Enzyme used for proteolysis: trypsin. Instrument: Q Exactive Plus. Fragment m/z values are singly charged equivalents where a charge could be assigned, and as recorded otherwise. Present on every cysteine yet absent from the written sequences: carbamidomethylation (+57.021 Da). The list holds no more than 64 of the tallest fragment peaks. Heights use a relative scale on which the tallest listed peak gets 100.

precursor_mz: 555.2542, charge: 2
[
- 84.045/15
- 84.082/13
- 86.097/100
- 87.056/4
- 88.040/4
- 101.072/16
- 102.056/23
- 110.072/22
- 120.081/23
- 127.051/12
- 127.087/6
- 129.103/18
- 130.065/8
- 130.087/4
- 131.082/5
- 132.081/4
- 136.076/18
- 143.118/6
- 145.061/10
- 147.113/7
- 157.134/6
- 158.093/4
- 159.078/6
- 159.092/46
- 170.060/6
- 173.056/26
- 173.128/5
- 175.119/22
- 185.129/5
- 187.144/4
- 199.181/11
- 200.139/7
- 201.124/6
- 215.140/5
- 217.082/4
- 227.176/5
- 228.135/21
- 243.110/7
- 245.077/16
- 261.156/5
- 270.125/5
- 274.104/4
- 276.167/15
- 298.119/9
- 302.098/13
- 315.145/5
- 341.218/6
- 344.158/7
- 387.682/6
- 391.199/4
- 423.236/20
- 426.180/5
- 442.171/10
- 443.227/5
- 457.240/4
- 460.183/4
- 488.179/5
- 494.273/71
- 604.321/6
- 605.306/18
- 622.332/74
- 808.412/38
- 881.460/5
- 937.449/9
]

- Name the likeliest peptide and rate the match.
  * GDEWQAFTR, almost certain, 99%

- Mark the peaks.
  175.119 (y1 +R) | 276.167 (y2 +T) | 423.236 (y3 +F) | 494.273 (y4 +A) | 622.332 (y5 +Q) | 808.412 (y6 +W) | 937.449 (y7 +E) | 173.056 (b2 +GD) | 302.098 (b3 +E) | 488.179 (b4 +W) | 158.093 (y1-NH3) | 604.321 (y5-H2O) | 605.306 (y5-NH3) | 145.061 (a2) | 274.104 (a3) | 460.183 (a4) | 217.082 (int. DE-CO) | 245.077 (int. DE) | 315.145 (int. WQ) | 84.045 (imm E-H2O) | 88.040 (imm D) | 101.072 (imm Q) | 102.056 (imm E) | 120.081 (imm F) | 159.092 (imm W)